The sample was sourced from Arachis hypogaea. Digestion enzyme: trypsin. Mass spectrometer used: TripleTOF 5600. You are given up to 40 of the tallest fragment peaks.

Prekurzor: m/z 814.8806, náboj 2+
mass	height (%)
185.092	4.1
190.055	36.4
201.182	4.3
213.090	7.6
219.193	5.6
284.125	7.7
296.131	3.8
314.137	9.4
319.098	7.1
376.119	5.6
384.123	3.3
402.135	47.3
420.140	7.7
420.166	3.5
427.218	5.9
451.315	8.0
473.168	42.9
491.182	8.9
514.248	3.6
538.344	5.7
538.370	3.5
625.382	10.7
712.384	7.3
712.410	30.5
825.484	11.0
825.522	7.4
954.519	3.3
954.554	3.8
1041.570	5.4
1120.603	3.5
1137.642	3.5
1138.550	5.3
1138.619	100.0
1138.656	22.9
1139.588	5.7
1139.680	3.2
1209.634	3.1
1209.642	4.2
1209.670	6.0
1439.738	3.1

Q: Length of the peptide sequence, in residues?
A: Length: 12 residues.

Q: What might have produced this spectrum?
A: [Acetyl]-M[Oxidation]ETAPSEISSSK[iTRAQ8plex]
Assignment confidence: 99%

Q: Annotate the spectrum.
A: int. PS = 185.092, b1 = 190.055, b2 = 319.098, b3-H2O = 402.135, b3 = 420.140, int. PSEI = 427.218, y1 = 451.315, b4-H2O = 473.168, b4 = 491.182, int. PSEIS = 514.248, y2 = 538.344, y3 = 625.382, y4 = 712.410, y5 = 825.484, y6 = 954.554, y7 = 1041.570, y8-H2O = 1120.603, y8 = 1138.619, y9 = 1209.670, y11 = 1439.738

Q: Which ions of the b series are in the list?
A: b1, b2, b3 and b4.